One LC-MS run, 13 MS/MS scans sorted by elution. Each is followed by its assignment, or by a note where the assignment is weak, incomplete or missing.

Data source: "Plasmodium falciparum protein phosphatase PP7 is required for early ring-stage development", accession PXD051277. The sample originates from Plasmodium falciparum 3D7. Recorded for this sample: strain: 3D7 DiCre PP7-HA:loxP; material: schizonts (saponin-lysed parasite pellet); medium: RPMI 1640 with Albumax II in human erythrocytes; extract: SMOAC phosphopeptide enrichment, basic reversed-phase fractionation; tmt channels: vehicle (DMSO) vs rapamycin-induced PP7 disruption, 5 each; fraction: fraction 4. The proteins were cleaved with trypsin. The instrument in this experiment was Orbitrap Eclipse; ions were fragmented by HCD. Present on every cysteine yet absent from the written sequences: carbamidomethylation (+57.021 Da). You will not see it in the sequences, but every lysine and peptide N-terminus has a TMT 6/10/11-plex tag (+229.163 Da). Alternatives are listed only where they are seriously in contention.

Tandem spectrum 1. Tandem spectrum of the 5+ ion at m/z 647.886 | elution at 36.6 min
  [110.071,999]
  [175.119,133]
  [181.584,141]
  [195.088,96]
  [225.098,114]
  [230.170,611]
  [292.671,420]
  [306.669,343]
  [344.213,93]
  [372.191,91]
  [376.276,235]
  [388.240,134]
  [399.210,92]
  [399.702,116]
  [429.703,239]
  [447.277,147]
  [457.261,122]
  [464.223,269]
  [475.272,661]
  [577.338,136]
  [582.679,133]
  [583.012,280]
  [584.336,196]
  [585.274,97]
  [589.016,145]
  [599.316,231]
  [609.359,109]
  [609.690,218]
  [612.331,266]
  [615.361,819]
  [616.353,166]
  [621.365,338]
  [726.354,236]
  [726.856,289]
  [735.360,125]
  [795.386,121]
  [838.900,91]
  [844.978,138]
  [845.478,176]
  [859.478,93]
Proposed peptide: GTSHMDS[Phospho]SSNQTSHGVISADEGRGEHSR (outside chance); or GTSHMDSSS[Phospho]NQTSHGVISADEGRGEHSR (outside chance); or GTSHMDSS[Phospho]SNQTSHGVISADEGRGEHSR (outside chance); or GTSHMDSSSNQTS[Phospho]HGVISADEGRGEHSR (outside chance)
Ion assignments under the best match: 110.071 Imm-H, 175.119 y_1, 195.088 int(HG), 225.098 int(SH), 230.170 tag ion, 306.669 b_4²⁺, 372.191 b_5²⁺, 388.240 b_2, 399.210 y_3, 399.702 y_7²⁺, 429.703 b_6²⁺, 447.277 a_3, 457.261 b_3-H2O, 464.223 y_8²⁺, 475.272 b_3, 584.336 a_4, 585.274 y_5, 612.331 b_4, 726.354 y_14-H2O²⁺, 726.856 y_14-H2O²⁺ M+1, 735.360 y_14²⁺

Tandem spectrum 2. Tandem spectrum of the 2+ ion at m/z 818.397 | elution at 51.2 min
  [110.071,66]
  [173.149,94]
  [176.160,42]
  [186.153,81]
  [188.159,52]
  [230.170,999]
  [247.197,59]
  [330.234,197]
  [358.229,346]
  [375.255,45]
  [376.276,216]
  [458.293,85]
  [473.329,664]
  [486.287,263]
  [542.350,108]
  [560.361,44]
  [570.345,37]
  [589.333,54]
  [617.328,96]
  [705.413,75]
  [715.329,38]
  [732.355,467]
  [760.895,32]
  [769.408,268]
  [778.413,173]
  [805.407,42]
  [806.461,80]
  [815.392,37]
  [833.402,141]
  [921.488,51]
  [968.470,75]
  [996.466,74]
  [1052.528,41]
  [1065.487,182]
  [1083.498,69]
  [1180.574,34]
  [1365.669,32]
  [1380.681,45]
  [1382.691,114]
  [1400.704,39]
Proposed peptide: QQMDTYS[Phospho]PK (secure)
Monoisotopic mass: 1634.7781 Da | Share of listed intensity explained: 81% | Taxon: Plasmodium falciparum
Ion assignments: 230.170 tag ion, 330.234 a_1, 358.229 b_1, 376.276 y_1, 458.293 a_2, 473.329 y_2, 486.287 b_2, 542.350 y_3-H3PO4, 589.333 a_3, 617.328 b_3, 705.413 y_4-H3PO4, 715.329 b_4-NH3, 732.355 b_4, 769.408 p-H3PO4²⁺, 805.407 a_5, 806.461 y_5-H3PO4, 815.392 b_5-H2O, 833.402 b_5, 921.488 y_6-H3PO4, 968.470 a_6, 996.466 b_6, 1052.528 y_7-H3PO4, 1065.487 b_7-H3PO4

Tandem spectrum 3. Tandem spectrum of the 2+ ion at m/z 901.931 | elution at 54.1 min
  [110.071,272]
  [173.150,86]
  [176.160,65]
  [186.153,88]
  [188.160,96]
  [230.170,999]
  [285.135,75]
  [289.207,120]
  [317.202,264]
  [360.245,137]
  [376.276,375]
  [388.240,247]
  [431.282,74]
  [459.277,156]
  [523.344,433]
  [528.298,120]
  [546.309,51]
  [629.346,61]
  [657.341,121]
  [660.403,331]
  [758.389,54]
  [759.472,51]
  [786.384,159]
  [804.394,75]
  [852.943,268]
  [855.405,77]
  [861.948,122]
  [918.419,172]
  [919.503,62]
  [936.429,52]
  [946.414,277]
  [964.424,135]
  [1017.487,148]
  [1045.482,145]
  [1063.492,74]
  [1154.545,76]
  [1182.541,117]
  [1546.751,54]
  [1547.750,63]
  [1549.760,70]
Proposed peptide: SAAS[Phospho]EECVHFK (secure)
Monoisotopic mass: 1801.8476 Da | Share of listed intensity explained: 75% | Taxon: Plasmodium falciparum
Ion assignments: 110.071 Imm-H, 230.170 tag ion, 285.135 int(HF), 289.207 a_1, 317.202 b_1, 360.245 a_2, 376.276 y_1, 388.240 b_2, 431.282 a_3, 459.277 b_3, 523.344 y_2, 528.298 b_4-H3PO4, 657.341 b_5-H3PO4, 660.403 y_3, 759.472 y_4, 786.384 b_6-H3PO4, 852.943 p-H3PO4²⁺, 919.503 y_5, 946.414 b_7-H3PO4, 1045.482 b_8-H3PO4, 1182.541 b_9-H3PO4

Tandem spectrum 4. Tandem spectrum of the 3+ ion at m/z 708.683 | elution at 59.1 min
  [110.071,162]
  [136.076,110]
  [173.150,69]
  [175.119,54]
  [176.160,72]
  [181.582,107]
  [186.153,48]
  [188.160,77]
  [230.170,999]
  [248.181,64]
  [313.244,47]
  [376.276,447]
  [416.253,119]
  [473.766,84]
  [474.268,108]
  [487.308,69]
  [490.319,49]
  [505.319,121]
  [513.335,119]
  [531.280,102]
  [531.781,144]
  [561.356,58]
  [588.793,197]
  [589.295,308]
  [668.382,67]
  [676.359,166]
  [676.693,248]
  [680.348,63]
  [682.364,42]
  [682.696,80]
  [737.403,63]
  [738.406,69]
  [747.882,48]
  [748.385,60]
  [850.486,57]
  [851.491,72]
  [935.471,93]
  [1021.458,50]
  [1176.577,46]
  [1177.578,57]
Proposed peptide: KEDDDDIS[Phospho]YEK (secure)
Monoisotopic mass: 2123.0280 Da | Share of listed intensity explained: 51% | Taxon: Plasmodium falciparum
Ion assignments: 136.076 Imm-Y, 230.170 tag ion, 376.276 y_1, 416.253 b_3²⁺, 473.766 b_4²⁺, 487.308 y_2-H2O, 505.319 y_2, 531.280 b_5²⁺, 588.793 b_6²⁺, 668.382 y_3, 737.403 y_4-H3PO4, 850.486 y_5-H3PO4, 1176.577 b_6, 1177.578 b_6 M+1

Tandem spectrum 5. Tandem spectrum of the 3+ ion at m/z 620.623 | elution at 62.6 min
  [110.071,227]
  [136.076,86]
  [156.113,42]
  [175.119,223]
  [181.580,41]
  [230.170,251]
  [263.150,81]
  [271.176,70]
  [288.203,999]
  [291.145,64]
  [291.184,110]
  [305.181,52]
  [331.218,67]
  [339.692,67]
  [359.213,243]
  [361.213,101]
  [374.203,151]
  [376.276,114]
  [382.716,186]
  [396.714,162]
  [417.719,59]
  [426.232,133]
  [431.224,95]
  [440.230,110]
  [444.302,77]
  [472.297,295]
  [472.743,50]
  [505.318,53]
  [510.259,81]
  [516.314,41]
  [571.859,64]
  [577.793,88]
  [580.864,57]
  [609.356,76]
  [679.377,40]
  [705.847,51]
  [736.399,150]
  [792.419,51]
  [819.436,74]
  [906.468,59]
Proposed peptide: ELHS[Phospho]NSM[Oxidation]GYIDIR (secure)
Monoisotopic mass: 1858.8488 Da | Share of listed intensity explained: 68% | Taxon: Plasmodium falciparum
Ion assignments: 110.071 Imm-H, 136.076 Imm-Y, 175.119 y_1, 230.170 tag ion, 271.176 y_2-NH3, 288.203 y_2, 305.181 b_3²⁺, 331.218 a_1, 339.692 b_4-H3PO4²⁺, 359.213 b_1, 396.714 b_5-H3PO4²⁺, 440.230 b_6-H3PO4²⁺, 444.302 a_2, 472.297 b_2, 516.314 y_4, 609.356 b_3, 679.377 y_5, 736.399 y_6, 792.419 b_5-H3PO4, 819.436 y_7-CH4SO, 906.468 y_8-CH4SO

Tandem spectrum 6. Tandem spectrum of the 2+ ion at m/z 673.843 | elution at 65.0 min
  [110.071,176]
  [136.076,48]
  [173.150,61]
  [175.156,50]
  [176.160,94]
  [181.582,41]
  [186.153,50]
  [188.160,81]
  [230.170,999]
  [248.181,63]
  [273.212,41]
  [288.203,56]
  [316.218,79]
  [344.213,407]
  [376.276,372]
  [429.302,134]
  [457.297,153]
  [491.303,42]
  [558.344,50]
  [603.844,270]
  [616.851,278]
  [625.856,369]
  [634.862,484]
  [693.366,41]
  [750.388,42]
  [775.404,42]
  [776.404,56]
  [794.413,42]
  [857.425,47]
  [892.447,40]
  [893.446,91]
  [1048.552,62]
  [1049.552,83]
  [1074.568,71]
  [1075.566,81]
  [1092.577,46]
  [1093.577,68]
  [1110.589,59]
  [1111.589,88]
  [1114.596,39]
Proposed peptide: NITS[Phospho]MDK (probable)
Monoisotopic mass: 1345.6718 Da | Share of listed intensity explained: 41% | Taxon: Plasmodium falciparum
Ion assignments: 230.170 tag ion, 316.218 a_1, 344.213 b_1, 376.276 y_1, 429.302 a_2, 457.297 b_2, 491.303 y_2, 558.344 b_3

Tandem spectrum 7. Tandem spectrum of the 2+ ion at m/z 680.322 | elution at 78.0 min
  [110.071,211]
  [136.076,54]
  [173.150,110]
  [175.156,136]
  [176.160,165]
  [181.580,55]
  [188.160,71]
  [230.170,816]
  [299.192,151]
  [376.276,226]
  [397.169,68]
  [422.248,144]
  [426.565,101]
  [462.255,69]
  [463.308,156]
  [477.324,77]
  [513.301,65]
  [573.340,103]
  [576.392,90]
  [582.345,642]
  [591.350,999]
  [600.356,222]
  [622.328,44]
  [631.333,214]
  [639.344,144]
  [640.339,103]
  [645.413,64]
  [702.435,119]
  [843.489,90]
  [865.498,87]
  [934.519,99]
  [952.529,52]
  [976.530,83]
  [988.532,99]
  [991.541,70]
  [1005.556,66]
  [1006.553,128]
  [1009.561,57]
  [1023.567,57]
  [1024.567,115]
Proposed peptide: S[Phospho]YGS[Phospho]LSK (secure)
Monoisotopic mass: 1358.6290 Da | Share of listed intensity explained: 31% | Taxon: Plasmodium falciparum
Ion assignments: 136.076 Imm-Y, 230.170 tag ion, 376.276 y_1, 397.169 b_1, 462.255 b_2-H3PO4, 463.308 y_2, 576.392 y_3, 631.333 p-H3PO4²⁺, 645.413 y_4-H3PO4, 702.435 y_5-H3PO4, 865.498 y_6-H3PO4

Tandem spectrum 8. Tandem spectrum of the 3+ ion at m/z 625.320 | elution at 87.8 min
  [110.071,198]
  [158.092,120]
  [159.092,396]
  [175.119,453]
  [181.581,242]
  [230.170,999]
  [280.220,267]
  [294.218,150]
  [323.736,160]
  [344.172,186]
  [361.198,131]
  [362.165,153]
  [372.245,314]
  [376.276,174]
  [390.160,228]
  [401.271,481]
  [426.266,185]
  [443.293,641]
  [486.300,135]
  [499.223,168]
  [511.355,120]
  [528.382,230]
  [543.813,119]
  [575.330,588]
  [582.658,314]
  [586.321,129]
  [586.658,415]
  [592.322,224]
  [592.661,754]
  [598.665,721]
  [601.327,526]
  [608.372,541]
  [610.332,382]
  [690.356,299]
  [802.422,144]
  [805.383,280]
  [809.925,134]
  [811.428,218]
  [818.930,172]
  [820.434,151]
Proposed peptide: KSS[Phospho]IDDDLTWR (favoured); or KS[Phospho]SIDDDLTWR (outside chance)
Taxon: Plasmodium falciparum
Ion assignments under the best match: 158.092 y_1-NH3, 159.092 Imm-W, 175.119 y_1, 230.170 tag ion, 294.218 b_1²⁺, 344.172 y_2-NH3, 361.198 y_2, 372.245 b_3-H3PO4²⁺, 486.300 b_5-H3PO4²⁺, 543.813 b_6-H3PO4²⁺, 575.330 y_4, 592.661 p-H3PO4³⁺, 601.327 b_7-H3PO4²⁺, 690.356 y_5, 805.383 y_6

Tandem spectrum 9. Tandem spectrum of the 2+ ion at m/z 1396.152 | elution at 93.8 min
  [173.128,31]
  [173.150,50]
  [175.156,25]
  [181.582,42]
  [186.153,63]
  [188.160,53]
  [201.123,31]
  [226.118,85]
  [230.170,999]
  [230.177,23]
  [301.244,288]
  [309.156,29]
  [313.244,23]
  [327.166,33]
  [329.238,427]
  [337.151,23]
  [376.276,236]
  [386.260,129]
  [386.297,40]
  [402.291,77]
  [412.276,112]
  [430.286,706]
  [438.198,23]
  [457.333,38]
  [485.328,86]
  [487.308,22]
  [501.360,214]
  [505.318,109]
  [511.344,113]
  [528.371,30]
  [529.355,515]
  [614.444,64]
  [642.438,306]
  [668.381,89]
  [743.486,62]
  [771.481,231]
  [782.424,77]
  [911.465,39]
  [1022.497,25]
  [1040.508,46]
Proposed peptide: VTVLEPQTENS[Phospho]EDEENYEK (favoured); or VTVLEPQT[Phospho]ENSEDEENYEK (outside chance)
Taxon: Plasmodium falciparum
Ion assignments under the best match: 173.128 int(TV-CO), 201.123 int(TV), 226.118 int(PQ), 230.170 tag ion, 301.244 a_1, 309.156 int(PQT-H2O), 327.166 int(PQT), 329.238 b_1, 376.276 y_1, 402.291 a_2, 412.276 b_2-H2O, 430.286 b_2, 487.308 y_2-H2O, 501.360 a_3, 505.318 y_2, 511.344 b_3-H2O, 529.355 b_3, 614.444 a_4, 642.438 b_4, 668.381 y_3, 743.486 a_5, 771.481 b_5, 782.424 y_4, 911.465 y_5, 1022.497 y_6-H2O, 1040.508 y_6

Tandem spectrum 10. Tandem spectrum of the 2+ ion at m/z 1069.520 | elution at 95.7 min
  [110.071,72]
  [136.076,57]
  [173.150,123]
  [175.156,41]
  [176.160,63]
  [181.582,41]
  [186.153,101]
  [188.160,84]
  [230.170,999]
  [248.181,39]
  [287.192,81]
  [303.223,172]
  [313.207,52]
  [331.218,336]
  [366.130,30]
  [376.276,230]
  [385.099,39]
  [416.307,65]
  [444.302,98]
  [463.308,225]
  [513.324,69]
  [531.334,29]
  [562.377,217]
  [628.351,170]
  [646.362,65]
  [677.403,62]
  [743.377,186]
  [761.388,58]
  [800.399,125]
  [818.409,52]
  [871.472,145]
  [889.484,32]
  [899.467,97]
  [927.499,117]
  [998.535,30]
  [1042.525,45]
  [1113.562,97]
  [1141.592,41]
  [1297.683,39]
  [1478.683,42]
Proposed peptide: TIS[Phospho]DDGVVDSYDVSK (secure)
Monoisotopic mass: 2137.0234 Da | Share of listed intensity explained: 76% | Taxon: Plasmodium falciparum
Ion assignments: 136.076 Imm-Y, 230.170 tag ion, 303.223 a_1, 331.218 b_1, 366.130 int(DSY), 376.276 y_1, 416.307 a_2, 444.302 b_2, 463.308 y_2, 513.324 b_3-H3PO4, 562.377 y_3, 628.351 b_4-H3PO4, 677.403 y_4, 743.377 b_5-H3PO4, 800.399 b_6-H3PO4, 899.467 b_7-H3PO4, 927.499 y_6, 998.535 b_8-H3PO4, 1042.525 y_7, 1113.562 b_9-H3PO4, 1141.592 y_8, 1297.683 y_10, 1478.683 b_12-H3PO4

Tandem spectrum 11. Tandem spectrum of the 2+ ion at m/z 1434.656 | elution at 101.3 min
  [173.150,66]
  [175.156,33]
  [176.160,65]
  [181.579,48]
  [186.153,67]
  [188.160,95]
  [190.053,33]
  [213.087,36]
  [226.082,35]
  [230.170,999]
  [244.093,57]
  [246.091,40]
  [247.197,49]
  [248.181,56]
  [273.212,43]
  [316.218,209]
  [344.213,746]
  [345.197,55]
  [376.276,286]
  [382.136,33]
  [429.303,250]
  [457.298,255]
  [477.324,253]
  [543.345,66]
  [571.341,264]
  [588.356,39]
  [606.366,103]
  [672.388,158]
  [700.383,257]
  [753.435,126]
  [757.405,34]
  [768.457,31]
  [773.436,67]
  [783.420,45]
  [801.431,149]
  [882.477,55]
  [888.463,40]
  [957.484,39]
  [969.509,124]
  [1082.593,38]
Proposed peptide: NINETSS[Phospho]ENENMNISEFETK (probable)
Monoisotopic mass: 2867.2938 Da | Share of listed intensity explained: 86% | Taxon: Plasmodium falciparum
Ion assignments: 226.082 int(NE-H2O), 230.170 tag ion, 244.093 int(NE), 246.091 int(NM), 316.218 a_1, 344.213 b_1, 376.276 y_1, 429.303 a_2, 457.298 b_2, 477.324 y_2, 543.345 a_3, 571.341 b_3, 588.356 y_3-H2O, 606.366 y_3, 672.388 a_4, 700.383 b_4, 753.435 y_4, 773.436 a_5, 783.420 b_5-H2O, 801.431 b_5, 882.477 y_5, 888.463 b_6, 957.484 b_7-H3PO4, 969.509 y_6, 1082.593 y_7

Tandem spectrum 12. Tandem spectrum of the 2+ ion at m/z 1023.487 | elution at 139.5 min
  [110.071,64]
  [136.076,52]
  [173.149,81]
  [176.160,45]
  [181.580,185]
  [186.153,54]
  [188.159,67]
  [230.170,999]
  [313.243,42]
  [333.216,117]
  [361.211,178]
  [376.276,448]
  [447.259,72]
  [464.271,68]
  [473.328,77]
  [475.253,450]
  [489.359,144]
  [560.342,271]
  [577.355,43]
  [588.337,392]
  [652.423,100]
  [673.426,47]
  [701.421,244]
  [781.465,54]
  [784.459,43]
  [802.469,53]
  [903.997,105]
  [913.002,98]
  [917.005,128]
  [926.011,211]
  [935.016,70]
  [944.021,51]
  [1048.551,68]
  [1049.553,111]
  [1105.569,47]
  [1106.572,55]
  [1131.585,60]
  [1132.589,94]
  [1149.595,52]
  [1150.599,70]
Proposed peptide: MNLITS[Phospho]S[Phospho]EEYLK (probable); or MNLIT[Phospho]S[Phospho]SEEYLK (outside chance)
Monoisotopic mass: 2044.9599 Da | Share of listed intensity explained: 65% | Taxon: Plasmodium falciparum
Ion assignments under the best match: 136.076 Imm-Y, 230.170 tag ion, 333.216 a_1, 361.211 b_1, 376.276 y_1, 447.259 a_2, 475.253 b_2, 489.359 y_2, 560.342 a_3, 588.337 b_3, 652.423 y_3, 673.426 a_4, 701.421 b_4, 781.465 y_4, 784.459 b_5-H2O, 802.469 b_5

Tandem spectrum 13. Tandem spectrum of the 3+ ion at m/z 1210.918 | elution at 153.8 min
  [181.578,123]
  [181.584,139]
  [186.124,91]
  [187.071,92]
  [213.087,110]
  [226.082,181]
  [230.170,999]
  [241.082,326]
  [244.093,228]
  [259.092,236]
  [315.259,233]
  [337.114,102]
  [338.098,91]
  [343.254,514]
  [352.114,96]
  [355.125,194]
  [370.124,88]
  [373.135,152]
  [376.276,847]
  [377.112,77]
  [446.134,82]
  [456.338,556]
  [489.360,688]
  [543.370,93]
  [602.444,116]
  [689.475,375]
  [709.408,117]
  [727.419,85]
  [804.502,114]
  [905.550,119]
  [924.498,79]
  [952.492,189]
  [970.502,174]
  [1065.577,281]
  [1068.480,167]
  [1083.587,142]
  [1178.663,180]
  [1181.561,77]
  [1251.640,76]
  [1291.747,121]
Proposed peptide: IISS[Phospho]DNELGEENEEEENVIICTDSILK (secure)
Monoisotopic mass: 3629.7313 Da | Share of listed intensity explained: 84% | Taxon: Plasmodium falciparum
Ion assignments: 187.071 int(GE), 226.082 int(NE-H2O), 230.170 tag ion, 241.082 int(EE-H2O), 244.093 int(NE), 259.092 int(EE), 315.259 a_1, 343.254 b_1, 355.125 int(EEN-H2O), 373.135 int(EEN), 376.276 y_1, 377.112 int(CTD), 456.338 b_2, 489.360 y_2, 543.370 b_3, 602.444 y_3, 689.475 y_4, 727.419 b_5-H3PO4, 804.502 y_5, 905.550 y_6, 970.502 b_7-H3PO4, 1065.577 y_7, 1068.480 b_7, 1083.587 b_8-H3PO4, 1178.663 y_8, 1181.561 b_8, 1291.747 y_9